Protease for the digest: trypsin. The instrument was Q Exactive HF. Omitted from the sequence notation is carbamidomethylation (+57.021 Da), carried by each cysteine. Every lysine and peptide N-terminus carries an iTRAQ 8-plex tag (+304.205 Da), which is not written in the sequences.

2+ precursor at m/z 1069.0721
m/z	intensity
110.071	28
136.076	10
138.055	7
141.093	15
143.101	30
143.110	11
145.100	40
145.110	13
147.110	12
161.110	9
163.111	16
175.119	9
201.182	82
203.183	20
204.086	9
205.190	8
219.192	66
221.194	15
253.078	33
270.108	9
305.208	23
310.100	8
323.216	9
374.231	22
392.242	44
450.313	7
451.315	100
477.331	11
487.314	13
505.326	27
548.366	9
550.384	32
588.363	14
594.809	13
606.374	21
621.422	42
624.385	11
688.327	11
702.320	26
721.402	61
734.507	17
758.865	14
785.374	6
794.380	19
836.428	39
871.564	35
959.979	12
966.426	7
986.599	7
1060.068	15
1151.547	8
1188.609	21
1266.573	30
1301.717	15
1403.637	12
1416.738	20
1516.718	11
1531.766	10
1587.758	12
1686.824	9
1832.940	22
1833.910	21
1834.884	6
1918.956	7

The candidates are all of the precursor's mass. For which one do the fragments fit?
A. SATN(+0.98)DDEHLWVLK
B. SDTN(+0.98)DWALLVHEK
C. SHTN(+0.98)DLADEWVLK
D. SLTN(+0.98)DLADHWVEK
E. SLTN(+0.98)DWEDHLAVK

Option E: SLTN(+0.98)DWEDHLAVK. b and y ion matches: 4 for A, 3 for B, 3 for C, 12 for D and 23 for E.

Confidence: 99%
Fragment ions: 110.071 = Imm-H; 392.242 = b1; 451.315 = y1; 477.331 = a2; 487.314 = b2-H2O; 505.326 = b2; 550.384 = y2; 588.363 = b3-H2O; 606.374 = b3; 621.422 = y3; 702.320 = b9^2; 721.402 = b4; 734.507 = y4; 758.865 = b10^2; 785.374 = b11-H2O^2; 794.380 = b11^2; 836.428 = b5; 871.564 = y5; 986.599 = y6; 1060.068 = precursor-H2O^2; 1151.547 = b7; 1266.573 = b8; 1301.717 = y8; 1403.637 = b9; 1416.738 = y9; 1516.718 = b10; 1531.766 = y10; 1587.758 = b11; 1686.824 = b12